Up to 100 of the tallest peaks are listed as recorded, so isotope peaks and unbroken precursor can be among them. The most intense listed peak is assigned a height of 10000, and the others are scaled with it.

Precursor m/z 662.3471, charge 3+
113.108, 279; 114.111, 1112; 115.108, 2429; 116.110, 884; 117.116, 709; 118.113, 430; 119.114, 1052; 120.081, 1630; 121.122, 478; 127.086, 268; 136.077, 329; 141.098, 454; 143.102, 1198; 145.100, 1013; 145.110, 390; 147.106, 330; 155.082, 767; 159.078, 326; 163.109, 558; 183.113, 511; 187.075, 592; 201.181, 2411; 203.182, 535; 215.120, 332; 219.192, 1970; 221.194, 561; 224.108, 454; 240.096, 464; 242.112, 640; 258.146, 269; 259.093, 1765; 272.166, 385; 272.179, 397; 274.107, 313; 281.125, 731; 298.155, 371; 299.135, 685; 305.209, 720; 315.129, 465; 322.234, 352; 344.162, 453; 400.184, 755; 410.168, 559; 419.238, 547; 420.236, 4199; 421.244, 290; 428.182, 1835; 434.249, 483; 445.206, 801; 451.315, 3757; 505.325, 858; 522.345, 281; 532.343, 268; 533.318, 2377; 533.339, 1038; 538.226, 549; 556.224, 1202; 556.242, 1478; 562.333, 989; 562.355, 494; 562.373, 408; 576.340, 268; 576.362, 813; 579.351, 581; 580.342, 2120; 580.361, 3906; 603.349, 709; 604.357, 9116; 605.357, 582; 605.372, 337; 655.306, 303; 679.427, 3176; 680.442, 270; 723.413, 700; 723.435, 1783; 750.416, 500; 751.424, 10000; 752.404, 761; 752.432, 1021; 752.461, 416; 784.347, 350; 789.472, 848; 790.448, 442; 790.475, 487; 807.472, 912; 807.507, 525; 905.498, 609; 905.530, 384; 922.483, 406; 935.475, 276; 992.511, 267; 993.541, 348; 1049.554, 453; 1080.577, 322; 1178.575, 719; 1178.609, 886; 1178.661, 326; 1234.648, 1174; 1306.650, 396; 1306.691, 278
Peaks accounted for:
113.108	reporter
114.111	reporter
115.108	reporter
116.110	reporter
117.116	reporter
118.113	reporter
119.114	reporter
121.122	reporter
127.086	PG-CO internal
155.082	PG internal
242.112	PGS internal
299.135	PGSG internal
305.209	tag ion
315.129	GEQ internal
420.236	b1
451.315	y1
505.325	a2
533.318	b2
576.362	a3
580.361	y2
604.357	b3
605.357	b3 isotope
679.427	y3
751.424	b4
752.432	b4 isotope
789.472	y4-H2O
790.448	y4-NH3
790.475	y4-H2O isotope
807.472	y4
905.498	b6
993.541	y6
1049.554	b8
1080.577	y7
1234.648	y9
1306.650	b10
Potential peptides:
* [iTRAQ8plex]-DLAFPGSGEQVEK[iTRAQ8plex] (confidence 99%)
Formula: C74[13C]14H141N21[15N]2O28
Monoisotopic mass: 1984.0727 Da
Share of listed intensity explained: 56%
Bond coverage: 11 of 12
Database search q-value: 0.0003
Neutral mass: 1984.019 Da

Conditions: Biological source: Arachis hypogaea. Conditions of this sample: run type: fraction series; material: shell; extract: high-pH reversed-phase peptide fraction; itraq channels: mixed treatment conditions. Enzyme: trypsin. Instrument used: TripleTOF 5600.